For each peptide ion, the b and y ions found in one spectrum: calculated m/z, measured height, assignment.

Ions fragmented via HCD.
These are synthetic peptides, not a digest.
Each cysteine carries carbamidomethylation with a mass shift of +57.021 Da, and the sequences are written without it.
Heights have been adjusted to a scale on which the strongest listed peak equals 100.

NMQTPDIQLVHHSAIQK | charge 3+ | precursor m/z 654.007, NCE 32
```text
147.113	15 = y1
246.091	28 = b2
275.171	18 = y2
342.195	2 = y6++
374.149	25 = b3
388.255	7 = y3
410.725	4 = y7++
459.293	7 = y4
460.259	2 = y8++
475.197	10 = b4
516.801	2 = y9++
546.325	14 = y5
580.830	6 = y10++
637.372	24 = y11++
683.383	20 = y6
694.886	9 = y12++
743.412	100 = y13++
793.936	41 = y14++
820.442	30 = y7
843.425	1 = b15++
857.965	7 = y15++
907.454	3 = b16++
919.511	19 = y8
1032.595	13 = y9
1160.653	8 = y10
1273.738	3 = y11
1388.765	1 = y12
1485.817	5 = y13
```

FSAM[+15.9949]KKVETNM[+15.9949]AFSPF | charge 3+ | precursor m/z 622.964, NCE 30
```text
166.086	8 = y1
235.108	5 = b2
263.139	100 = y2
306.145	2 = b3
350.171	11 = y3
453.180	3 = b4
568.277	2 = y5
576.790	3 = b10++
581.275	1 = b5
650.307	6 = b11++
685.826	13 = b12++
709.370	1 = b6
759.360	4 = b13++
802.876	7 = b14++
808.439	1 = b7
937.481	1 = b8
1038.529	1 = b9
1152.572	2 = b10
1299.607	1 = b11
1370.644	1 = b12
```

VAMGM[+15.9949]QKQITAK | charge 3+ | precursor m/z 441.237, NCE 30
```text
147.113	23 = y1
171.113	28 = b2
218.150	24 = y2
319.198	23 = y3
408.751	1 = y7++
432.282	12 = y4
482.268	5 = y8++
510.779	31 = y9++
560.340	16 = y5
576.299	80 = y10++
611.818	100 = y11++
688.435	18 = y6
816.494	14 = y7
1020.551	6 = y9
```

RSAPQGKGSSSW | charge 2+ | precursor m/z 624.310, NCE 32
```text
205.097	46 = y1
244.140	6 = b2
292.129	61 = y2
315.178	66 = b3
379.161	7 = y3
391.717	14 = b8++
412.230	7 = b4
435.233	26 = b9++
478.749	18 = b10++
522.265	20 = b11++
540.289	90 = b5
597.310	67 = b6
651.310	12 = y6
708.331	32 = y7
725.405	100 = b7
782.427	26 = b8
869.459	27 = b9
933.442	22 = y9
956.491	16 = b10
1043.523	14 = b11
```

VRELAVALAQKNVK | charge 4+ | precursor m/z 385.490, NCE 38
```text
147.113	23 = y1
193.113	5 = b3++
246.181	8 = y2
256.177	45 = b2
308.692	3 = y5++
324.206	4 = y9+++
344.211	21 = y6++
360.224	29 = y3
385.219	100 = b3
400.753	19 = y7++
436.272	12 = y8++
485.806	2 = y9++
488.319	29 = y4
498.303	67 = b4
569.341	67 = b5
616.378	18 = y5
668.409	5 = b6
687.415	54 = y6
739.446	2 = b7
800.499	11 = y7
871.536	8 = y8
```

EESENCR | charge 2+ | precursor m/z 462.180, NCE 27
```text
175.119	14 = y1
259.092	12 = b2
333.137	25 = y5++
335.150	22 = y2
449.193	81 = y3
578.235	27 = y4
665.267	100 = y5
794.310	3 = y6
```

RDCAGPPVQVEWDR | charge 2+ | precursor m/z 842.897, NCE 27
```text
175.119	100 = y1
272.135	36 = b2
476.225	46 = y3
560.225	13 = b5
853.398	12 = b8
981.457	16 = b9
1080.526	11 = b10
1125.569	13 = y9
1182.590	8 = y10
1209.568	55 = b11
1413.658	29 = y12
1510.674	81 = b13
1528.685	13 = y13
```

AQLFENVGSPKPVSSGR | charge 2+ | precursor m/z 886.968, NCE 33
```text
175.119	6 = y1
200.103	78 = b2
232.140	6 = y2
313.187	45 = b3
319.172	8 = y3
406.204	18 = y4
414.240	1 = y8++
457.756	1 = y9++
460.255	8 = b4
486.267	1 = y10++
505.273	4 = y5
535.801	4 = y11++
589.298	6 = b5
592.823	9 = y12++
602.326	65 = y6
657.344	9 = y13++
703.341	5 = b6
730.421	3 = y7
730.878	17 = y14++
787.420	19 = y15++
802.409	10 = b7
827.473	54 = y8
851.450	2 = y16++
859.431	10 = b8
914.505	18 = y9
946.463	2 = b9
971.527	100 = y10
1070.595	22 = y11
1171.611	1 = b11
1184.638	28 = y12
1313.681	23 = y13
1367.732	1 = b13
1460.749	16 = y14
1573.833	6 = y15
```

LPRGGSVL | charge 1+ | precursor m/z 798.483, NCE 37
```text
211.144	7 = b2
367.245	18 = b3
568.320	6 = b6
588.346	14 = y6
667.389	13 = b7
685.399	100 = y7
```